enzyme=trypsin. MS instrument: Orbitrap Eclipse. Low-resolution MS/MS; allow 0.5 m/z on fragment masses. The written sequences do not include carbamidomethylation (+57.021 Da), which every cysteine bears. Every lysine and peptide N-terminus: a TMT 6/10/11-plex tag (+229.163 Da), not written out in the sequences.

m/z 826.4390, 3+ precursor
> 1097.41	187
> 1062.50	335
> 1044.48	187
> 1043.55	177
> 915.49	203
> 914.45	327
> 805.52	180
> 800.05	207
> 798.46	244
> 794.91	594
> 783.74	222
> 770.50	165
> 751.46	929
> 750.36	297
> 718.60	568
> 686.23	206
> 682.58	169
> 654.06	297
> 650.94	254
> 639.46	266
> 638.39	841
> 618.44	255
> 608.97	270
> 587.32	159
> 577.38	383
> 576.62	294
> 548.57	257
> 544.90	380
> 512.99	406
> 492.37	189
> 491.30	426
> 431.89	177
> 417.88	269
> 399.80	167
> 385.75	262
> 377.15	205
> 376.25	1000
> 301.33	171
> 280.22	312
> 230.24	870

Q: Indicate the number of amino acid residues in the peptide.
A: 16 residues.

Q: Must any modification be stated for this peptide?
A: Yes, it is modified: oxidation on M2 and oxidation on M9.

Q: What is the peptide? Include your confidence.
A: KM(+15.99)GAPEAGM(+15.99)AEYLFDK, probability 0.99

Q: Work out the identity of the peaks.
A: y1+ at 376.25; y1+ 13C at 377.15; b4++ at 431.89; y2+ at 491.30; y2+ 13C at 492.37; b6++ at 544.90; b1+ at 587.32; b8++ at 608.97; y3+ at 638.39; y3+ 13C at 639.46; y9-H2O++ at 650.94; b9++ at 682.58; y4+ at 751.46; y5+ at 914.45; y5+ 13C at 915.49; y6+ at 1043.55

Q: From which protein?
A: Ferritin heavy chain (Fth1, P09528), residues 158 to 173.

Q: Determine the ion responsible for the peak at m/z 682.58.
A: m/z 682.58 is labelled b9++, which refers to the first 9 residues (KMGAPEAGM), charge 2+.

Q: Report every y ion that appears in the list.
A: y1, y2, y3, y4, y5 and y6.